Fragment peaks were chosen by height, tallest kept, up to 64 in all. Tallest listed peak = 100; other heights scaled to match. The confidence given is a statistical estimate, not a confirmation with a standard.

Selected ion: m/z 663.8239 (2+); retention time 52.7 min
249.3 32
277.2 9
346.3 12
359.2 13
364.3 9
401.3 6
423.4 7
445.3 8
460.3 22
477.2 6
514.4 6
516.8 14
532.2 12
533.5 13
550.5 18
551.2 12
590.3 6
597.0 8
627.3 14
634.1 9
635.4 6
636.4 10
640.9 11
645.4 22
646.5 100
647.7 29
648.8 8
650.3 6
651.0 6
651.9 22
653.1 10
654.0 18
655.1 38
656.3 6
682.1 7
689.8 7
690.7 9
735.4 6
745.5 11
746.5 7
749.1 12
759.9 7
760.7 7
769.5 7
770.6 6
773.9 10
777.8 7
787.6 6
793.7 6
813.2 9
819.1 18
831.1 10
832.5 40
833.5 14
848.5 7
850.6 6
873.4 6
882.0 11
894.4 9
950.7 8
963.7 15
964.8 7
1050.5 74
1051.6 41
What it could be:
1) YISMSVWTSPR (0.99)
Modifications: none
Molecular formula: C60H91N15O17S
Intensity explained: 52%
Backbone bonds with an ion: 7 of 10
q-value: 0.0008
Protein's organism: Homo sapiens
Residues the ladder does not order: Y1-I2, S9-R11
Explained peaks:
- y3, 359.2
- y4, 460.3
- y5, 646.5
- y6, 745.5
- y7, 832.5
- y8, 963.7
- y9, 1050.5
- b2, 277.2
- b3, 364.3
- b3-H2O, 346.3
- b4-H2O, 477.2
- b8-H2O, 950.7
- a2, 249.3
- parent-H2O++, 655.1
- y5 isotope, 647.7
- y7 isotope, 833.5
- y8 isotope, 964.8
- y9 isotope, 1051.6

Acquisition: The sample material stems from Homo sapiens. Enzyme used for proteolysis: trypsin. Which instrument and fragmentation? LTQ Orbitrap Velos and CID. Fragment masses are of low resolution, good to about 0.5 m/z.